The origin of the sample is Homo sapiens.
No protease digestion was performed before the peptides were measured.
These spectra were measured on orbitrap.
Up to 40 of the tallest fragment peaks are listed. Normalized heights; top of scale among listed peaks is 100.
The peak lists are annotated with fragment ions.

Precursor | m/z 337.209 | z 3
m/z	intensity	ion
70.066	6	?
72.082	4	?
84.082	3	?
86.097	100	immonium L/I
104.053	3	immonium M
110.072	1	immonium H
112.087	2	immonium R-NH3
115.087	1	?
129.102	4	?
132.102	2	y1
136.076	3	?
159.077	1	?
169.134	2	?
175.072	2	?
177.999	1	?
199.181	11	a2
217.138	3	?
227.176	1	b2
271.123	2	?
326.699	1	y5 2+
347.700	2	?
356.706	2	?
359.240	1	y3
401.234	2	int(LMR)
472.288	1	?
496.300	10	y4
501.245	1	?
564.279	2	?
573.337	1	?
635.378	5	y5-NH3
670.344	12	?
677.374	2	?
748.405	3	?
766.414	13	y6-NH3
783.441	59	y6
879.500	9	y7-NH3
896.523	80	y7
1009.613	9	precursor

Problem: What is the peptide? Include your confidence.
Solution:
- LLMRHRAL: very high, 99%

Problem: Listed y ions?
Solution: y1, y3, y4, y5, y6 and y7.

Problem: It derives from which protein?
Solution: Protein LDOC1 (LDOC1, O95751), residues 12 to 19.